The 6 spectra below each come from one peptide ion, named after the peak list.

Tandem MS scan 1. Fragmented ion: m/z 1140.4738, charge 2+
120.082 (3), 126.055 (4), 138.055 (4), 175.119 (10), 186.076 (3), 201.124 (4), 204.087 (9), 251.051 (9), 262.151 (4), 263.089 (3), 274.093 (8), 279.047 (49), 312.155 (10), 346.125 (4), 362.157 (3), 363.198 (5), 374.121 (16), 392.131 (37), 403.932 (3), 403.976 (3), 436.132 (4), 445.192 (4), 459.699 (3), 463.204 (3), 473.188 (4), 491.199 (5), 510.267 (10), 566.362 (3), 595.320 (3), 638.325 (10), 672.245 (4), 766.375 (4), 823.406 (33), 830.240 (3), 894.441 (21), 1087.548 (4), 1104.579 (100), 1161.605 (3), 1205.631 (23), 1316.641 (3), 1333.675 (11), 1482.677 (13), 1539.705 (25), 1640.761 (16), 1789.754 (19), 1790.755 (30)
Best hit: EC(+45.99)LVC(+45.99)TGC(+45.99)QTPLAGQQFTSR 99%
Mods: methylthio (MMTS) blocking on C2, methylthio (MMTS) blocking on C5 and methylthio (MMTS) blocking on C8
Organism: Homo sapiens
Peak annotations: 175.119 is y1 +R | 262.151 is y2 +S | 363.198 is y3 +T | 510.267 is y4 +F | 638.325 is y5 +Q | 823.406 is y7 +GQ | 894.441 is y8 +A | 1104.579 is y10 +PL | 1205.631 is y11 +T | 1333.675 is y12 +Q | 1482.677 is y13 +C(+45.99) | 1539.705 is y14 +G | 1640.761 is y15 +T | 1789.754 is y16 +C(+45.99) | 279.047 is b2 +EC(+45.99) | 392.131 is b3 +L | 491.199 is b4 +V | 1087.548 is y10-NH3 | 374.121 is b3-H2O | 473.188 is b4-H2O | 251.051 is a2 | 463.204 is a4 | 263.089 is internal C(+45.99)L | 362.157 is internal C(+45.99)LV | 436.132 is internal TGC(+45.99)Q | 595.320 is internal PLAGQQ | 120.082 is F immonium | 1790.755 is y16 M+1

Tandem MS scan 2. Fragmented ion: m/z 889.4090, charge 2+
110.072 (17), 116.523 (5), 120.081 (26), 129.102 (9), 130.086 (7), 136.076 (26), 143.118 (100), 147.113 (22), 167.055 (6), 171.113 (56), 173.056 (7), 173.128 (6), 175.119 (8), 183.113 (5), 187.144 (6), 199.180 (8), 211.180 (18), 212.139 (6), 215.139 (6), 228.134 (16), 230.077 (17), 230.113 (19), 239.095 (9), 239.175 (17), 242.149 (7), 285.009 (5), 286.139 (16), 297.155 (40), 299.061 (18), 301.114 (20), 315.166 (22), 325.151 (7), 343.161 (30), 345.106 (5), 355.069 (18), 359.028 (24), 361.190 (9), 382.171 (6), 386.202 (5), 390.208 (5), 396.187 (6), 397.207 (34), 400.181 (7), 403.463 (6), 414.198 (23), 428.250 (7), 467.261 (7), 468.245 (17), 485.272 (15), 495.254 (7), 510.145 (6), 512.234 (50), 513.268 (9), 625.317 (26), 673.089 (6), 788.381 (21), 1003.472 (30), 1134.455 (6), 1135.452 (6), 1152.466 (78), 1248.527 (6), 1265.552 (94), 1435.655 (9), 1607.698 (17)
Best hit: AVGDGILC(+45.99)NTYIDSYK 99%
Mods: methylthio (MMTS) blocking on C8
Organism: Homo sapiens
Peak annotations: 147.113 is y1 +K | 397.207 is y3 +SY | 512.234 is y4 +D | 625.317 is y5 +I | 788.381 is y6 +Y | 1003.472 is y8 +NT | 1152.466 is y9 +C(+45.99) | 1265.552 is y10 +L | 1435.655 is y12 +GI | 1607.698 is y14 +GD | 171.113 is b2 +AV | 228.134 is b3 +G | 343.161 is b4 +D | 400.181 is b5 +G | 513.268 is b6 +I | 129.102 is y1-H2O | 130.086 is y1-NH3 | 1134.455 is y9-H2O | 1248.527 is y10-NH3 | 325.151 is b4-H2O | 382.171 is b5-H2O | 495.254 is b6-H2O | 143.118 is a2 | 315.166 is a4 | 485.272 is a6 | 173.056 is internal GD | 230.077 is internal GDG | 286.139 is internal DGI | 136.076 is Y immonium | 1135.452 is y9-H2O M+1

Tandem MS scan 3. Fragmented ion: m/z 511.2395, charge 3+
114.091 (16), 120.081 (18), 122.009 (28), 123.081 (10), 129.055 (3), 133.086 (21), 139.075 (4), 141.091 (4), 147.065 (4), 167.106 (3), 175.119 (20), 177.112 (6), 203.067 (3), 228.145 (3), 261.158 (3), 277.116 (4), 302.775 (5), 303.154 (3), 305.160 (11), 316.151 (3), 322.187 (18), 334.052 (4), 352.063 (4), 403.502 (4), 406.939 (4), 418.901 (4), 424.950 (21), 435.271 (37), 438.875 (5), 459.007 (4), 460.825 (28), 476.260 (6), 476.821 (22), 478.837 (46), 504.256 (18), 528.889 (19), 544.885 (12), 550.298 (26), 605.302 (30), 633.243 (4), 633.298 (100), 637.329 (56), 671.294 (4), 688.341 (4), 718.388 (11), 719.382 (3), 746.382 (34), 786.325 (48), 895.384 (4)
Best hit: ARFEELC(+45.99)SDLFR 99%
Mods: methylthio (MMTS) blocking on C7
Peak annotations: 175.119 is y1 +R | 322.187 is y2 +F | 435.271 is y3 +L | 550.298 is y4 +D | 637.329 is y5 +S | 786.325 is y6 +C(+45.99) | 228.145 is b2 +AR | 504.256 is b4 +FE | 633.298 is b5 +E | 746.382 is b6 +L | 895.384 is b7 +C(+45.99) | 305.160 is y2-NH3 | 476.260 is a4 | 605.302 is a5 | 718.388 is a6 | 203.067 is internal SD | 261.158 is internal LF | 277.116 is internal FE | 316.151 is internal SDL | 334.052 is internal C(+45.99)SD-H2O | 352.063 is internal C(+45.99)SD | 120.081 is F immonium

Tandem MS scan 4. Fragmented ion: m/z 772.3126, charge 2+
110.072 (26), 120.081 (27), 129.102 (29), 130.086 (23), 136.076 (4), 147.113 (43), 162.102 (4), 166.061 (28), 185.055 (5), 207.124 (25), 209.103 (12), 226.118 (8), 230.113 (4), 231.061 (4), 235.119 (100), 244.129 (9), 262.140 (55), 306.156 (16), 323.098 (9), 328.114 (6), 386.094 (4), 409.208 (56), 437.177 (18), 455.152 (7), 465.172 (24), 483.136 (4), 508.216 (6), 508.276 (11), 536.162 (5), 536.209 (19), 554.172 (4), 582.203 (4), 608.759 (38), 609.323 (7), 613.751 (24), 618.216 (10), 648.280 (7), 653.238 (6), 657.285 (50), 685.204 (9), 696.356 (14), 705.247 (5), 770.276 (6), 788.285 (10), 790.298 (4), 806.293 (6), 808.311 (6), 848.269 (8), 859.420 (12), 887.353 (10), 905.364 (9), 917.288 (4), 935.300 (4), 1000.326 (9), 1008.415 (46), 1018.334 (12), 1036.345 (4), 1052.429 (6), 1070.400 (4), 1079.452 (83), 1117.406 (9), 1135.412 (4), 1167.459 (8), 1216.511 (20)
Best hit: DDPHAC(+45.99)YSTVFDK 99%
Mods: methylthio (MMTS) blocking on C6
Organism: Bos taurus
Peak annotations: 147.113 is y1 +K | 262.140 is y2 +D | 409.208 is y3 +F | 508.276 is y4 +V | 609.323 is y5 +T | 696.356 is y6 +S | 859.420 is y7 +Y | 1008.415 is y8 +C(+45.99) | 1079.452 is y9 +A | 1216.511 is y10 +H | 608.759 is y10^2+ | 657.285 is y11^2+ +P | 231.061 is b2 +DD | 328.114 is b3 +P | 465.172 is b4 +H | 536.209 is b5 +A | 685.204 is b6 +C(+45.99) | 848.269 is b7 +Y | 935.300 is b8 +S | 1036.345 is b9 +T | 1135.412 is b10 +V | 129.102 is y1-H2O | 130.086 is y1-NH3 | 244.129 is y2-H2O | 648.280 is y11-H2O^2+ | 917.288 is b8-H2O | 1018.334 is b9-H2O | 1117.406 is b10-H2O | 437.177 is a4 | 508.216 is a5 | 207.124 is internal PH-CO | 209.103 is internal HA | 235.119 is internal PH | 306.156 is internal PHA | 455.152 is internal PHAC(+45.99) | 618.216 is internal PHAC(+45.99)Y | 705.247 is internal PHAC(+45.99)YS | 110.072 is H immonium | 120.081 is F immonium | 136.076 is Y immonium

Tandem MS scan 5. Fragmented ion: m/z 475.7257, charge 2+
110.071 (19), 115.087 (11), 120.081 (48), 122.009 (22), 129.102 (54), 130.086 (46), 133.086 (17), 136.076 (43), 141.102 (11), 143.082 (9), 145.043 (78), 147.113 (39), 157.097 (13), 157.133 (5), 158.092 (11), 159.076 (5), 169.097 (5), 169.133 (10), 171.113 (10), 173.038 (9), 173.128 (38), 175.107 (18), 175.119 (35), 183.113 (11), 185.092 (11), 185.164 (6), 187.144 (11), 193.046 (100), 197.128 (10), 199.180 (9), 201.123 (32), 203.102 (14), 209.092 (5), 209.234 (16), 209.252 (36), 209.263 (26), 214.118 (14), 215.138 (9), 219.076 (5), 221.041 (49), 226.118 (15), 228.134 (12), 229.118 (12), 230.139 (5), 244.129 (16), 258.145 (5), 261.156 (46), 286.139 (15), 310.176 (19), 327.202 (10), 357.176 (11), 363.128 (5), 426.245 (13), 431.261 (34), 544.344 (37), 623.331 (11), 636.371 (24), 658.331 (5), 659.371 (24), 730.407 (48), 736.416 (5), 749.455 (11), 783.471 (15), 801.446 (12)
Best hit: C(+45.99)AADLGLNK 99%
Mods: methylthio (MMTS) blocking on C1
Organism: Homo sapiens
Peak annotations: 147.113 is y1 +K | 261.156 is y2 +N | 431.261 is y4 +GL | 544.344 is y5 +L | 659.371 is y6 +D | 730.407 is y7 +A | 801.446 is y8 +A | 221.041 is b2 +C(+45.99)A | 129.102 is y1-H2O | 130.086 is y1-NH3 | 244.129 is y2-NH3 | 122.009 is a1 | 193.046 is a2 | 286.139 is internal DLG | 357.176 is internal ADLG

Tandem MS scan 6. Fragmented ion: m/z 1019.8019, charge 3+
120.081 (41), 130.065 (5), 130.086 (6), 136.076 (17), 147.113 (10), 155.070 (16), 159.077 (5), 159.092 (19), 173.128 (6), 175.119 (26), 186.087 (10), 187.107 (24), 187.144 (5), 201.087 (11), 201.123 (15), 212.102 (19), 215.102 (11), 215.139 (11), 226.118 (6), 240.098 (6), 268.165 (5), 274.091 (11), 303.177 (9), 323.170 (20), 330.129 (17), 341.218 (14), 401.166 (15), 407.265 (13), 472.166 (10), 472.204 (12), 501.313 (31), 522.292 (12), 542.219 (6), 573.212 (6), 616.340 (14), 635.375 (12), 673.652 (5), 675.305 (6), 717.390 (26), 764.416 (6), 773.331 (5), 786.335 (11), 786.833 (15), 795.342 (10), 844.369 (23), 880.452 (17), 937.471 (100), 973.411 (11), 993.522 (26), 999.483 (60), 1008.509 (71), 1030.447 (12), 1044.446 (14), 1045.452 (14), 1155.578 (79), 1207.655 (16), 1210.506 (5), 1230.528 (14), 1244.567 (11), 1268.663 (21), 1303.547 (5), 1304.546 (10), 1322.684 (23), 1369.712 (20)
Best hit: AEPPQC(+45.99)TSLAWSADGQTLFAGYTDNLVR 90%
Mods: methylthio (MMTS) blocking on C6
Organism: Homo sapiens
Peak annotations: 175.119 is y1 +R | 501.313 is y4 +NLV | 616.340 is y5 +D | 717.390 is y6 +T | 880.452 is y7 +Y | 937.471 is y8 +G | 1008.509 is y9 +A | 1155.578 is y10 +F | 1268.663 is y11 +L | 1369.712 is y12 +T | 201.087 is b2 +AE | 973.411 is b9 | 1044.446 is b10 +A | 1230.528 is b11 +W | 159.077 is internal SA | 173.128 is internal SL-CO | 186.087 is internal GQ | 187.144 is internal TL-CO | 201.123 is internal SL | 215.139 is internal TL | 226.118 is internal PQ | 323.170 is internal PPQ | 472.166 is internal PPQC(+45.99) | 573.212 is internal PPQC(+45.99)T | 120.081 is F immonium | 136.076 is Y immonium | 159.092 is W immonium | 1045.452 is b10 M+1

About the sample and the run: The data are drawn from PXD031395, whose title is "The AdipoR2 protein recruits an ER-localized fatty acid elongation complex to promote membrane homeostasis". Species listed for the study: Caenorhabditis elegans and Homo sapiens. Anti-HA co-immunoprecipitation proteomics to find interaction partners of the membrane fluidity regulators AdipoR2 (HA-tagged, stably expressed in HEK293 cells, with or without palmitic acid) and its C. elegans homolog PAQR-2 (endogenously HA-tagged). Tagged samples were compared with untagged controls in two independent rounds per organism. Proteolysis: trypsin. Fragmentation | HCD.